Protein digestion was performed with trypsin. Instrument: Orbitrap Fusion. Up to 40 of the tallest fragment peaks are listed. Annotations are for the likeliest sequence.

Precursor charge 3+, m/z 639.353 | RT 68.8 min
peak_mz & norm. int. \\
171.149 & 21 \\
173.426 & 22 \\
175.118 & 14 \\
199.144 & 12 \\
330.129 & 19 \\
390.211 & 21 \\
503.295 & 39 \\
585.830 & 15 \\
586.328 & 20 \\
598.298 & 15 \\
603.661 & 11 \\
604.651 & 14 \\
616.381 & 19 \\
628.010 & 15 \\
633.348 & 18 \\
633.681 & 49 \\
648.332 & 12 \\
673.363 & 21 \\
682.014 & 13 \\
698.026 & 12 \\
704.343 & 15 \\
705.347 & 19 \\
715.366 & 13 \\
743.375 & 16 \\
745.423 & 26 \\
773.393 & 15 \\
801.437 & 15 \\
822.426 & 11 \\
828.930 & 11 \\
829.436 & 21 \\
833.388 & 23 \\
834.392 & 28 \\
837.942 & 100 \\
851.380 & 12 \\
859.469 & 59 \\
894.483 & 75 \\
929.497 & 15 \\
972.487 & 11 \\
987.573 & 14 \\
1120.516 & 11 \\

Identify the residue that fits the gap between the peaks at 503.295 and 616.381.
The step is 113.086; leucine or isoleucine (L/I) has residue mass 113.084 and matches it.

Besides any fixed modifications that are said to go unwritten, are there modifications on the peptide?
No, none to report.

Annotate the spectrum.
y1 +R at 175.118; y3 +SQ at 390.211; y4 +L at 503.295; y5 +L at 616.381; y6 +E at 745.423; y7 +N at 859.469; y8 +K at 987.573; y11++ +TEQ at 673.363; y14++ +SEL at 837.942; y15++ +L at 894.483; b7 at 801.437; b8 +Q at 929.497; b10++ +KN at 586.328; y14-H2O++ at 828.930; y14-NH3++ at 829.436; precursor-H2O+++ at 633.348; precursor-NH3+++ at 633.681

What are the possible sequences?
KLSELTEQKNELLSQR
Confidence: firm

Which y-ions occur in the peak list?
y1, y3, y4, y5, y6, y7, y8, y11, y14 and y15.

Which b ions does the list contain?
b7, b8 and b10.

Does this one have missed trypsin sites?
It contains 2, located after K1 and K9.